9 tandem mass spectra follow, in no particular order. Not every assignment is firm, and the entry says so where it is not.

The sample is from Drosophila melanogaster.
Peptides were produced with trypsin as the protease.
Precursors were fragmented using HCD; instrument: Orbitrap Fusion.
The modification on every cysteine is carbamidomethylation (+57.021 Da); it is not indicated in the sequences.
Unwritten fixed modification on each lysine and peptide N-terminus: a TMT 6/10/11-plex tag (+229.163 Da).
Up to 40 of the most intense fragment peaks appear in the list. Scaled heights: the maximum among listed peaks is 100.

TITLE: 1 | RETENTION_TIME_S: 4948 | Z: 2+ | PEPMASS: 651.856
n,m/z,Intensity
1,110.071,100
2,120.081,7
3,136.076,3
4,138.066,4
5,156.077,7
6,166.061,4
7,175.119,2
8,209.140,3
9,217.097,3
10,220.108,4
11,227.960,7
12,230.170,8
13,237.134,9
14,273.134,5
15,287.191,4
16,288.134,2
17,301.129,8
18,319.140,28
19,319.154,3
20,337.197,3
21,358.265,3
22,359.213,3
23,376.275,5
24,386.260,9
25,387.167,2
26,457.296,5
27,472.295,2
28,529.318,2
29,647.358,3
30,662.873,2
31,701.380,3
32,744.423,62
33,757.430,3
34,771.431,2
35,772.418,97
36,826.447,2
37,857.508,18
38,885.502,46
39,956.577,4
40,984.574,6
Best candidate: unknown
Precursor neutral mass: 1301.697 Da

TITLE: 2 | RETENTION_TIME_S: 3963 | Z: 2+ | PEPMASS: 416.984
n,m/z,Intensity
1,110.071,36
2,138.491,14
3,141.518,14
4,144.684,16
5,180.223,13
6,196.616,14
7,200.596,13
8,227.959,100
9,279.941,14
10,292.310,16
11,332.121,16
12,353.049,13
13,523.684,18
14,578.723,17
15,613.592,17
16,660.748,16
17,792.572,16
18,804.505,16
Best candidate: not identified
Precursor neutral mass: 831.953 Da

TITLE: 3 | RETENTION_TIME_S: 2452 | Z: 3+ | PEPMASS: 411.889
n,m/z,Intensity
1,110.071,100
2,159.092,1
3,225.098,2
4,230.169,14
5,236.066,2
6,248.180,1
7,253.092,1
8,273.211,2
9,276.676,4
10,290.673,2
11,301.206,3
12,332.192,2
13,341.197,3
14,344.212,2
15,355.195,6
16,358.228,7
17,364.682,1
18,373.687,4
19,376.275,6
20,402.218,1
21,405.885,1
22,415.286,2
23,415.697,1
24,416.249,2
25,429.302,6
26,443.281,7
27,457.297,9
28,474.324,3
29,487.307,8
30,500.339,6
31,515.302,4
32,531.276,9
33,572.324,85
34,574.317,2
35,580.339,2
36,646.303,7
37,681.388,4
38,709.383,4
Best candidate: unassigned
Precursor neutral mass: 1232.645 Da

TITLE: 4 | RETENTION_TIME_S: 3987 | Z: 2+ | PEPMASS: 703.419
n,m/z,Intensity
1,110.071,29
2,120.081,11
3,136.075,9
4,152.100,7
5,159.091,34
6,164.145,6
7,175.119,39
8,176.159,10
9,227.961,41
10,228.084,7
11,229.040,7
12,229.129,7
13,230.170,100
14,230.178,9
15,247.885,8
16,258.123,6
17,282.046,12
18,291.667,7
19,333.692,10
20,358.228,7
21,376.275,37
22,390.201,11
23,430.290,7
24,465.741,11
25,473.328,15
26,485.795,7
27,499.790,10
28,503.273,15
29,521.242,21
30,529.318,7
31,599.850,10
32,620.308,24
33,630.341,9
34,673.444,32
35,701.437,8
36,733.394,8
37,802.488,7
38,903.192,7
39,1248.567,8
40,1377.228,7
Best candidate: CMVLPTVK
ID confidence: about even
Competing matches: n/a
Precursor neutral mass: 1404.823 Da
Explained peaks:
- 230.17: intact tag
- 376.28: y1
- 390.20: b1
- 521.24: b2
- 620.31: b3
- 673.44: y4
- 733.39: b4

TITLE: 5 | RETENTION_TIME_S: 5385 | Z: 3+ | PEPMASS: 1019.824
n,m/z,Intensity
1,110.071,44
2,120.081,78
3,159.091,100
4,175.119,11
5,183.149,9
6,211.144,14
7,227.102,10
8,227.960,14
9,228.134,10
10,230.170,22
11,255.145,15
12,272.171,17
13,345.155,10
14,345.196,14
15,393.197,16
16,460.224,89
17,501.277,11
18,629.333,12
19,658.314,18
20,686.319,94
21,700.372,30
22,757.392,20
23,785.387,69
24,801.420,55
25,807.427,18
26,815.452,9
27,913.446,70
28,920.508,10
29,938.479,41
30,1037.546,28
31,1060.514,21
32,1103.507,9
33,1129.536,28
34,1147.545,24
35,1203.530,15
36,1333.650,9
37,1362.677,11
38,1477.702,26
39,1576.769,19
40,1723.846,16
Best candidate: unknown
Precursor neutral mass: 3056.450 Da

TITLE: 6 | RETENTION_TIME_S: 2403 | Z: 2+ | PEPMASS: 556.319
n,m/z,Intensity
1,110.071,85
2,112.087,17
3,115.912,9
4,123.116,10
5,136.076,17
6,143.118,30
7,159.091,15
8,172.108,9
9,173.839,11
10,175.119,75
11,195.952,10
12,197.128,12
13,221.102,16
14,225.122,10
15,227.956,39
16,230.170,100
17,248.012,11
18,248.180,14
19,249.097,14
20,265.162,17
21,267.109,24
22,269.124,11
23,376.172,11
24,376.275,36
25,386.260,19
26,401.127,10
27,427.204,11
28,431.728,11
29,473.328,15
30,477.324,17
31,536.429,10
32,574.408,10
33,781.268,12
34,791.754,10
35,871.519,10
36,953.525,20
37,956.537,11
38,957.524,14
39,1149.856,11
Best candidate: unassigned
Precursor neutral mass: 1110.623 Da

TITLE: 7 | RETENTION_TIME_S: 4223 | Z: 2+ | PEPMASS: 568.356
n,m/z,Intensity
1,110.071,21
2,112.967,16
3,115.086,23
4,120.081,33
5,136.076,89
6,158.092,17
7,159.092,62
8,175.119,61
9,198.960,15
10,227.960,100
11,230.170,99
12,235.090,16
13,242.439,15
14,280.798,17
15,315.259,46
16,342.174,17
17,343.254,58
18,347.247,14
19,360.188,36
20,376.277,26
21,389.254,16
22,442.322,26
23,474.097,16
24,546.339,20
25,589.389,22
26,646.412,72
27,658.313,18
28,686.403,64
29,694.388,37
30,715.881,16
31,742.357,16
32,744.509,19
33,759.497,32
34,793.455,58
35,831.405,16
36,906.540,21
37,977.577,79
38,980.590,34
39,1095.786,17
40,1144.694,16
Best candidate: IVFGITTR
ID confidence: highly likely
Competing matches: n/a
Modified residues: only the fixed ones; Bond coverage: 6 of 7; Precursor neutral mass: 1134.697 Da
Explained peaks:
- 120.08: imm(F)
- 158.09: y1-NH3
- 175.12: y1
- 230.17: intact tag
- 315.26: a1
- 343.25: b1
- 360.19: y3-NH3
- 442.32: b2
- 589.39: b3
- 646.41: b4
- 694.39: y6
- 759.50: b5
- 793.46: y7

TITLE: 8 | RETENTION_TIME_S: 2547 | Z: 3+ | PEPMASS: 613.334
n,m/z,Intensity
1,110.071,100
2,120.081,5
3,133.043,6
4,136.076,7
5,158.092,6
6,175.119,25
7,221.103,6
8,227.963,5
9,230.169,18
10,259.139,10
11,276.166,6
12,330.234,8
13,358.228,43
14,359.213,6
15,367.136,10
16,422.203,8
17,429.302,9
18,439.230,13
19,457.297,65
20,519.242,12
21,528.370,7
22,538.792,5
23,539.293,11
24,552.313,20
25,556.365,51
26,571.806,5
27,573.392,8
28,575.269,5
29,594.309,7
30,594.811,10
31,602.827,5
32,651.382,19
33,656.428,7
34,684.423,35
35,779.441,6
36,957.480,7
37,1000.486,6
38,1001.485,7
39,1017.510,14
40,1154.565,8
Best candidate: no reliable match
Precursor neutral mass: 1836.980 Da

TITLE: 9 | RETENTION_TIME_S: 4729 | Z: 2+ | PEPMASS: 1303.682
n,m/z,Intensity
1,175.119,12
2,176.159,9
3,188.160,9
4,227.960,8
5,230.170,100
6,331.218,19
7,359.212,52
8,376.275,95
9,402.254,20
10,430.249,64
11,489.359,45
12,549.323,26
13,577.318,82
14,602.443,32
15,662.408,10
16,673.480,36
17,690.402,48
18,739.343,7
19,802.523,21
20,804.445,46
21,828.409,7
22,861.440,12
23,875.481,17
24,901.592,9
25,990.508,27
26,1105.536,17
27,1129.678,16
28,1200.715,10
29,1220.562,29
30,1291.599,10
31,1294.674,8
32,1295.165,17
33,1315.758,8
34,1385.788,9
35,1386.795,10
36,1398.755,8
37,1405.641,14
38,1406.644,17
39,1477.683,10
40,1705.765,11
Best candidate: none found
Precursor neutral mass: 2605.349 Da